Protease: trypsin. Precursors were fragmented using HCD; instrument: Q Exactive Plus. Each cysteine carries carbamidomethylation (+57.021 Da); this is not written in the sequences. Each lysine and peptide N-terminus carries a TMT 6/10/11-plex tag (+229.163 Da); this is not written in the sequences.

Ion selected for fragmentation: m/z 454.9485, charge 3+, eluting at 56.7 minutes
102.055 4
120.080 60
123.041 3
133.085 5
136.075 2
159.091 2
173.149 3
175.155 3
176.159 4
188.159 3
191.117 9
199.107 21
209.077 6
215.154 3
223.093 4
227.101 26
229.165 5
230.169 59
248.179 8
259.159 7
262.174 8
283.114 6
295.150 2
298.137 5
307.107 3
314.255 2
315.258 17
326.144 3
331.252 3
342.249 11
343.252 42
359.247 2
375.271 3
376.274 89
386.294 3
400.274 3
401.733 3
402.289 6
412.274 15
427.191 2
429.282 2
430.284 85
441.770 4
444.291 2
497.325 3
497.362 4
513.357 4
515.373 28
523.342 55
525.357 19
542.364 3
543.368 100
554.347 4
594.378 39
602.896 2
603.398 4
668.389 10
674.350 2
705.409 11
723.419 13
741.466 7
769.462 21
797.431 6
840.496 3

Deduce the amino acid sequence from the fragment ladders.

With m/z 454.9485 and charge 3+, the precursor has a neutral mass of 1361.824 Da.

y series, read from the C-terminus, beginning at water plus a proton (19.018):
y1 376.274: +357.256 = K(+229.16)
y2 523.342: +147.068 = F
y3 594.378: +71.036 = A
y4 723.419: +129.041 = E
Between the last y ion and the whole peptide (MH+): 639.41 = a gap that this step does not resolve

Here is the b series, read from the N-terminus and starting from a proton (1.007):
b1 343.252: +342.245 = L/I with the terminal +229.16
b2 430.284: +87.032 = S
b3 543.368: +113.084 = L/I
b5 769.462: +226.094 = a gap that may be E + P (this step gives no order)
b6 840.496: +71.034 = A
The gap from the last b ion to the whole peptide (MH+, less water) is 504.32, which corresponds to a gap that may be F + K(+229.16) (this step gives no order)

Given the precursor mass, the b ion at 543.368 and the y ion at 723.419 break bonds that are 97.05 apart: P

With a calculated mass of 1361.832 Da, ISLPEAFK is the matched peptide. Telling L from I takes more than these masses.

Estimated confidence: 99%
Ions assigned:
- 543.368: b3
- 376.274: y1
- 430.284: b2
- 120.080: F immonium
- 230.169: whole tag
- 523.342: y2
- 343.252: b1
- 594.378: y3
- 515.373: a3
- 227.101: int PE
- 769.462: b5
- 199.107: int PE-CO
- 525.357: b3-H2O
- 315.258: a1
- 412.274: b2-H2O
- 723.419: y4
- 705.409: y4-H2O
- 262.174: y2^2
- 741.466: a5
- 402.289: a2
- 298.137: int PEA
- 102.055: E immonium
- 401.733: y5-H2O^2
- 840.496: b6
- 359.247: y1-NH3